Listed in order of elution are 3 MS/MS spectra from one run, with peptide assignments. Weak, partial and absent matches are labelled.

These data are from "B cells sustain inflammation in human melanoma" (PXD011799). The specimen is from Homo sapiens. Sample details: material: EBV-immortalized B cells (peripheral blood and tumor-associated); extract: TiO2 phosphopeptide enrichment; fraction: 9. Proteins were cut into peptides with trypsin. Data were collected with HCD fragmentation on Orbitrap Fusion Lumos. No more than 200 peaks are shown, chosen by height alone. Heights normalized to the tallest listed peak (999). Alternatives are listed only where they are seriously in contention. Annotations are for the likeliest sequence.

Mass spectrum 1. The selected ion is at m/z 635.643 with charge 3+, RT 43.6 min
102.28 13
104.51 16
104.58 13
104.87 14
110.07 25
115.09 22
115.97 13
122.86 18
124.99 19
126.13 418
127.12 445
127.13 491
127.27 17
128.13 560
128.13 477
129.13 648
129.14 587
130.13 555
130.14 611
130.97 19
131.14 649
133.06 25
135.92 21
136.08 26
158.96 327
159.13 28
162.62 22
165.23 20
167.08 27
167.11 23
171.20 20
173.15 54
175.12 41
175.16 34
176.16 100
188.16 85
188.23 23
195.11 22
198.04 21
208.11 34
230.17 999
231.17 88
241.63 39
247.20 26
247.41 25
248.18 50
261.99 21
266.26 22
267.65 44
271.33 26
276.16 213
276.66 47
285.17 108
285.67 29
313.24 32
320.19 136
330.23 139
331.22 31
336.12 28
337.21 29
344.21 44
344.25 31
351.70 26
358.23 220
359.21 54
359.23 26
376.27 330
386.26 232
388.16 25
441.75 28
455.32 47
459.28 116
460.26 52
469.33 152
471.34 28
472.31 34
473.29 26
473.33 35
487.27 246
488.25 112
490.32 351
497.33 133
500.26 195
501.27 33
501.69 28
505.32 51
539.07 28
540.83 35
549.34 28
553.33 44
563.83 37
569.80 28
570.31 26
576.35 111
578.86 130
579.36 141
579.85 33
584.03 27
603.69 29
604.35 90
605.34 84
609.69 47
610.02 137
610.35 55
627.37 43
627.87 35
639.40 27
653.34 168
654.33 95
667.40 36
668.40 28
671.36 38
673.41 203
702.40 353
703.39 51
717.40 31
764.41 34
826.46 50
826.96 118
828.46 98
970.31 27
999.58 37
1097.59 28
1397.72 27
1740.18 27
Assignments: none
Match: no confident match
Neutral mass: 1903.907 Da

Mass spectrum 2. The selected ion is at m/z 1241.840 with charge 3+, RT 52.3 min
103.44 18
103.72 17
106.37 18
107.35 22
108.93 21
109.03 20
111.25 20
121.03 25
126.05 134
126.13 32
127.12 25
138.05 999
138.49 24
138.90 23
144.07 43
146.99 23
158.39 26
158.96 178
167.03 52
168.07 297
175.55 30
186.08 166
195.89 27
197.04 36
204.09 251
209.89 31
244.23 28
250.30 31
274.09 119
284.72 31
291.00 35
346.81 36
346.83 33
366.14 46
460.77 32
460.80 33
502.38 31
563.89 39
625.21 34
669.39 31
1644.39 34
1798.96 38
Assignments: none
Match: unassigned
Neutral mass: 3722.498 Da

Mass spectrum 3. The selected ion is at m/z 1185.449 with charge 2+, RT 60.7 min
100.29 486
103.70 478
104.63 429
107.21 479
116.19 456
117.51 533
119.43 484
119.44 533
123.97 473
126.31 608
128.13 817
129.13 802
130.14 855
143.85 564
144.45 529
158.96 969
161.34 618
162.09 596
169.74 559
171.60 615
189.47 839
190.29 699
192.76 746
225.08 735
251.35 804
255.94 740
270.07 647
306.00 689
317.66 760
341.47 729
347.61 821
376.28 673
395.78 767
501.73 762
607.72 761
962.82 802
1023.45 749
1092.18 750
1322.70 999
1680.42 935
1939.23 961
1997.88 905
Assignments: none
Match: no reliable match
Neutral mass: 2368.883 Da